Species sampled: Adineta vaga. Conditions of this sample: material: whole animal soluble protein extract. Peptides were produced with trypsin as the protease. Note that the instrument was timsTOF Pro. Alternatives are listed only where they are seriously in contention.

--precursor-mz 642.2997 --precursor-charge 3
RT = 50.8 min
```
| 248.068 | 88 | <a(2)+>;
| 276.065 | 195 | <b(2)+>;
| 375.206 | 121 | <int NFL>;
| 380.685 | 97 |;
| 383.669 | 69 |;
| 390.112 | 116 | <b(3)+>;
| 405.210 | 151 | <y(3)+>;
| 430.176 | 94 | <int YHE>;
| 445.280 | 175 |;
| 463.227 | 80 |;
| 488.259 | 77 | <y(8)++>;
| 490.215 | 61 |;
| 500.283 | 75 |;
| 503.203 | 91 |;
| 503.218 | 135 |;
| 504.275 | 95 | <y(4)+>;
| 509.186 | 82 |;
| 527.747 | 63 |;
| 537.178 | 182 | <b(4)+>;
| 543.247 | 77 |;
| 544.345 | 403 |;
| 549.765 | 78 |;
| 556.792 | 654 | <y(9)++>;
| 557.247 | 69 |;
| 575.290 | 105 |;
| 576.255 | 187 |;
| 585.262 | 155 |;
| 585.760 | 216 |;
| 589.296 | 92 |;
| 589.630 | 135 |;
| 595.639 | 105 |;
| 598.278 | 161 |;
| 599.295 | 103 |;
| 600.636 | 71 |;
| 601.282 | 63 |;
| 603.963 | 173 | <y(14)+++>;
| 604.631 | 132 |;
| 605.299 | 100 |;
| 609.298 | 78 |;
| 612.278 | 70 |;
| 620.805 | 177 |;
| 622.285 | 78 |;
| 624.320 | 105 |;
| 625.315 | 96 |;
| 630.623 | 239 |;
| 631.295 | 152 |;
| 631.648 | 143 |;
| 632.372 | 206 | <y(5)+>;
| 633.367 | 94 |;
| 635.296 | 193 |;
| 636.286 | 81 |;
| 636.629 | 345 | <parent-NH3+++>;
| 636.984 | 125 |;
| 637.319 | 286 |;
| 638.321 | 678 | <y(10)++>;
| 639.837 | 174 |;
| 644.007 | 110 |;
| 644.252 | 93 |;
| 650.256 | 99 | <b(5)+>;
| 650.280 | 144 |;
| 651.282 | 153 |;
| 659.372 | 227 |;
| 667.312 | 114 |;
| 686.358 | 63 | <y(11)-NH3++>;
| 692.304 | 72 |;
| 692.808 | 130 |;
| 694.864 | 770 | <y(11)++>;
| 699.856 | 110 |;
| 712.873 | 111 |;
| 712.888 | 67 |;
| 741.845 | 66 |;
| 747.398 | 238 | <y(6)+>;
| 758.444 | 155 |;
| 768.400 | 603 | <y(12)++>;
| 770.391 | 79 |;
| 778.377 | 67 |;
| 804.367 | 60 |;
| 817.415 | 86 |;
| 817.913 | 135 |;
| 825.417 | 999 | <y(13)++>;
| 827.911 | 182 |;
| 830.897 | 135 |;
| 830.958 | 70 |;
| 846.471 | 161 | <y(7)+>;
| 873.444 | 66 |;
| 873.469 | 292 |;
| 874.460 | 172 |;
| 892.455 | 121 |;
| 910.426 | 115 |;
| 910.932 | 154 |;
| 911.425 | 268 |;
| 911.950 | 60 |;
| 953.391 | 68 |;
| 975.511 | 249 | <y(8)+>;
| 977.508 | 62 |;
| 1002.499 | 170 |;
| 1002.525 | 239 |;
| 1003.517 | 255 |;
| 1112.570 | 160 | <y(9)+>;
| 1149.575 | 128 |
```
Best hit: DC[+57.0215]NFLYHEVDKVTER 99%
Modified residues: carbamidomethylation on C2
Formula: C83H125N23O28S
Monoisotopic mass: 1923.8785 Da
Mass error: -0.6 ppm
Cleavages seen: 12 of 14
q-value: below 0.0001
Residues the ladder does not order: T13-R15